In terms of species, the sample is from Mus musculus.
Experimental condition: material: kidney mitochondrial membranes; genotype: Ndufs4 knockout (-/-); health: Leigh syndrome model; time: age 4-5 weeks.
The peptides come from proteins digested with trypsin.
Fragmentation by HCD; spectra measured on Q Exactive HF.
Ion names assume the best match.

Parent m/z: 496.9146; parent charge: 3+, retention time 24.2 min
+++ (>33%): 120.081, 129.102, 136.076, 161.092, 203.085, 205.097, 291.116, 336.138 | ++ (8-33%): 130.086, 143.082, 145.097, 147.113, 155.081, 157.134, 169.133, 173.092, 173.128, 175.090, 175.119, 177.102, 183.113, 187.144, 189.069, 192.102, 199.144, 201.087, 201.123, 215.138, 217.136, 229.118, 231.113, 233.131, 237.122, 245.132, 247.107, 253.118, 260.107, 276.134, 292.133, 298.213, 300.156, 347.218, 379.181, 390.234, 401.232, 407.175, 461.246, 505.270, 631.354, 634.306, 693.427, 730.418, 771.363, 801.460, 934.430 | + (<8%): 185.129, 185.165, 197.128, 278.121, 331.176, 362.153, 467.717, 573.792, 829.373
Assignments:
  129.102 y1-H2O
  130.086 y1-NH3
  136.076 immonium Y
  143.082 b2
  147.113 y1
  390.234 y4
  467.717 y8 2+
  573.792 y10 2+
  634.306 y6
  771.363 y7
  934.430 y8
Interpretation: AAAEVLYHEDGSVK (confidence 95%)
PTMs: none
Precursor error: -2.4 ppm
Explained intensity: 18%
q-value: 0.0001
Source protein: Electron transfer flavoprotein-ubiquinone oxidoreductase, mitochondrial (Etfdh, Q921G7)
Species: Mus musculus
Neutral mass: 1487.722 Da
Order not shown by the fragments: A3-E4, V5-L6, E9-D10, G11-V13